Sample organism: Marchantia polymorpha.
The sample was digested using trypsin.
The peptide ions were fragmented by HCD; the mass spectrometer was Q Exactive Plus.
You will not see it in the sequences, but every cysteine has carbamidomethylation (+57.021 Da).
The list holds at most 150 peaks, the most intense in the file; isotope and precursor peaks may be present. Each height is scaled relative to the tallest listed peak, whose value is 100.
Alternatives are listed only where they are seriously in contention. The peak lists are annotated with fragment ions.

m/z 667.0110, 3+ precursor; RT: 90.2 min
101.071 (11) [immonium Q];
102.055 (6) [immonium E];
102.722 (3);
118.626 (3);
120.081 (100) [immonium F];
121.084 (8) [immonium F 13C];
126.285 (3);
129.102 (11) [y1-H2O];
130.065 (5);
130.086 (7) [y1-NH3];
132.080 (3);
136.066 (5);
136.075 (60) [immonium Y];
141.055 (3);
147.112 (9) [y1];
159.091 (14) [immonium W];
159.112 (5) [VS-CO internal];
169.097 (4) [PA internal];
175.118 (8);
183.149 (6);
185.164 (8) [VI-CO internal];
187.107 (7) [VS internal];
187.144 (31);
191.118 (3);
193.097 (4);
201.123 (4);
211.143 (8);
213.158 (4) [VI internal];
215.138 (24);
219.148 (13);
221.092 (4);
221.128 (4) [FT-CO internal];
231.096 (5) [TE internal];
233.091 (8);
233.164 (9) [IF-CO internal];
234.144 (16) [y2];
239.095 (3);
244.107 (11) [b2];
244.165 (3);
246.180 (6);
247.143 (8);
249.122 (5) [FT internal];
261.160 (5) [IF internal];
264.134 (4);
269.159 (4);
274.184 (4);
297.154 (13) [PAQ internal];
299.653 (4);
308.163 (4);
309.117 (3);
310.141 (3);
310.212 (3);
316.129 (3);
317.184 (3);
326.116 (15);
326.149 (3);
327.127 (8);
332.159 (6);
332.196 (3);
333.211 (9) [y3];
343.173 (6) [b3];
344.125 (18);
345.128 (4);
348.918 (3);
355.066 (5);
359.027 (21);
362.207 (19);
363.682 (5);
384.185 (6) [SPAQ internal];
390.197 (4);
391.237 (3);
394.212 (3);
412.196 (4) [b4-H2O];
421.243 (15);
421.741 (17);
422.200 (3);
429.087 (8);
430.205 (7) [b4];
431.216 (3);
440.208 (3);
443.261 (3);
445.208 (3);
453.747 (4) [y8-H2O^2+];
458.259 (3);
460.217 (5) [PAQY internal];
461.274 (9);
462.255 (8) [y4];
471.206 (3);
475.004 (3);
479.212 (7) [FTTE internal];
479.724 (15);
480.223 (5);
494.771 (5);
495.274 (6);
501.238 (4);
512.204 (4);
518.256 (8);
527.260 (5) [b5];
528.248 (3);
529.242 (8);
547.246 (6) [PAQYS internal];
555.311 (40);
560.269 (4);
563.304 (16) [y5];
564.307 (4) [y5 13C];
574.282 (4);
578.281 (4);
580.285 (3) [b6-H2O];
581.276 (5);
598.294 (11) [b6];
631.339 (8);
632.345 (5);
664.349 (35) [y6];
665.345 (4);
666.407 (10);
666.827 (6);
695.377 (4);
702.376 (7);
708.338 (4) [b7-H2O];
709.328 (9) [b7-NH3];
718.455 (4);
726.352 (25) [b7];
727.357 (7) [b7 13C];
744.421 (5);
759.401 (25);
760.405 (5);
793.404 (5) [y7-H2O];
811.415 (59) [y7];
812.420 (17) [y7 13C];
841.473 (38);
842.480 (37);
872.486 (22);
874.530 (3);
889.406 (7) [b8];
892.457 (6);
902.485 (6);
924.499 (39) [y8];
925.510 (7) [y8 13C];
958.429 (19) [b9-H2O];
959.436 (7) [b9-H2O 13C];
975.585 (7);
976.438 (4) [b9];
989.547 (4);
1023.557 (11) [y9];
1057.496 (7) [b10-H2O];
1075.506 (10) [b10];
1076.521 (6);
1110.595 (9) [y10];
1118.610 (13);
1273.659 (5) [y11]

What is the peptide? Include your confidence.
WGVSPAQYSVIFTTEVSK
ID confidence: 0.99
Apparently also in the isolation window: TIFVLGFPPDVK, charge 2, m/z 666.88; its peaks: b2 215.14, y2 246.18, b3 362.21, y4 458.26, b4 461.27, y5 555.31, y6 702.38, y7 759.40, y8 872.49, y10 1118.61